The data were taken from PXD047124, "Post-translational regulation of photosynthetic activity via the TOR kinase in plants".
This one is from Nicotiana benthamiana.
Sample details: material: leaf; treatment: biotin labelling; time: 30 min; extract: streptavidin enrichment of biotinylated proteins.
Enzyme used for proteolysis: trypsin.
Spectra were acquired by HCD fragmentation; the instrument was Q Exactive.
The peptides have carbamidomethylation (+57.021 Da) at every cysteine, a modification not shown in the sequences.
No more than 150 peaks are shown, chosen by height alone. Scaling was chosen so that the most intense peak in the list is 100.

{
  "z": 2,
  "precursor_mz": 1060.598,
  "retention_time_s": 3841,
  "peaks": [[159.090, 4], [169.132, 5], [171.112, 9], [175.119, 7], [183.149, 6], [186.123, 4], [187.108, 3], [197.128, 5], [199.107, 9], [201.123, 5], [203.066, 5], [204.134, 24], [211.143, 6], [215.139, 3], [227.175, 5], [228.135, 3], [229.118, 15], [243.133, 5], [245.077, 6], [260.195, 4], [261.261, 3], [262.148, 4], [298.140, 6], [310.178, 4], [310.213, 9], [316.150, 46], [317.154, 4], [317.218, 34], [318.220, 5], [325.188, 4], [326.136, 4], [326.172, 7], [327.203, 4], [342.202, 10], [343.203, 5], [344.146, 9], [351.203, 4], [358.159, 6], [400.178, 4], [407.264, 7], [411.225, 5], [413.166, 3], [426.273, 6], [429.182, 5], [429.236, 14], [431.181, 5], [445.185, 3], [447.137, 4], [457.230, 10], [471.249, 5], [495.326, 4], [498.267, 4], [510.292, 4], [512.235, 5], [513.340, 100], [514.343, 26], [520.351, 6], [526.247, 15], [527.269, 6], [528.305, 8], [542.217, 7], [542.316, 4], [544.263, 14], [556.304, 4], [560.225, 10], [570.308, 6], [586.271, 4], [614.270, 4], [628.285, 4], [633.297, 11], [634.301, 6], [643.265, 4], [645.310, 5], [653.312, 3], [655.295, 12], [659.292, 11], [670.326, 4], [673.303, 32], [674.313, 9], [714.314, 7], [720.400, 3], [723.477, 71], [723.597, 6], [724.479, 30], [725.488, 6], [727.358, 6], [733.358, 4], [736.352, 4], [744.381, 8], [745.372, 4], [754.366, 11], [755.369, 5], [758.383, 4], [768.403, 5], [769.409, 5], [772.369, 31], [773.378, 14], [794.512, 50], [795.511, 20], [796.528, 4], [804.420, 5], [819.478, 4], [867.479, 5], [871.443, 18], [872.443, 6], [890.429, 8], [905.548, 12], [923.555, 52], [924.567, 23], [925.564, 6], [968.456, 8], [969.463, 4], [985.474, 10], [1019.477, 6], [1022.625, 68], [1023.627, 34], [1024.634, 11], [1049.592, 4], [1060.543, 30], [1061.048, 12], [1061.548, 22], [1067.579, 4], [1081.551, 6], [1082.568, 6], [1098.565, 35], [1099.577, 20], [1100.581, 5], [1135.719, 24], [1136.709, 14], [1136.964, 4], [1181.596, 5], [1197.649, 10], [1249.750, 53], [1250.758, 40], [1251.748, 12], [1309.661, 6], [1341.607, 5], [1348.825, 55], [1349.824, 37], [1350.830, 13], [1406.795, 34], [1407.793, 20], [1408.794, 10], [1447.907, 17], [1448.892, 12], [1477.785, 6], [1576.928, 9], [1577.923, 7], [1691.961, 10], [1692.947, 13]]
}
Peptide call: SDLLDEVVNLVEAPLPVLGK (very strong)
Modified residues: none
Elemental formula: C96H162N22O31
Bond coverage: 15 of 19
Precursor neutral mass: 2119.181 Da
Order not shown by the fragments: S1-D2, P14-L15, P16-V17, G19-K20
Fragment annotation:
169.132: internal PV-28
171.112: internal LG
183.149: internal PL-28
186.123: y2-18
187.108: y2-17
197.128: internal PV
201.123: internal DL-28
203.066: b2
204.134: y2
211.143: internal PL
227.175: internal LL
228.135: internal NL
229.118: internal DL
245.077: internal DE
298.140: b3-18
310.213: internal LPV
316.150: b3
317.154: b3 13C
317.218: y3
318.220: y3 13C
326.136: internal DEV-18
327.203: internal VNL
342.202: internal DLL
343.203: internal DLL 13C
344.146: internal DEV
358.159: internal LDE
407.264: internal PLPV
411.225: b4-18
426.273: internal VVNL
429.236: b4
457.230: internal DLLD
513.340: y5
514.343: y5 13C
520.351: internal PLPVL
526.247: b5-18
544.263: b5
645.310: a6
655.295: b6-18
673.303: b6
723.477: y7
724.479: y7 13C
725.488: y7 13C2
744.381: a7
754.366: b7-18
755.369: b7-18 13C
772.369: b7
773.378: b7 13C
794.512: y8
795.511: y8 13C
871.443: b8
872.443: b8 13C
905.548: y9-18
923.555: y9
924.567: y9 13C
925.564: y9 13C2
968.456: b9-17
969.463: b9-17 13C
985.474: b9
1022.625: y10
1023.627: y10 13C
1024.634: y10 13C2
1081.551: b10-17
1098.565: b10
1099.577: b10 13C
1100.581: b10 13C2
1135.719: y11
1197.649: b11
1249.750: y12
1250.758: y12 13C
1309.661: b12-17
1348.825: y13
1349.824: y13 13C
1350.830: y13 13C2
1576.928: y15
1577.923: y15 13C
1691.961: y16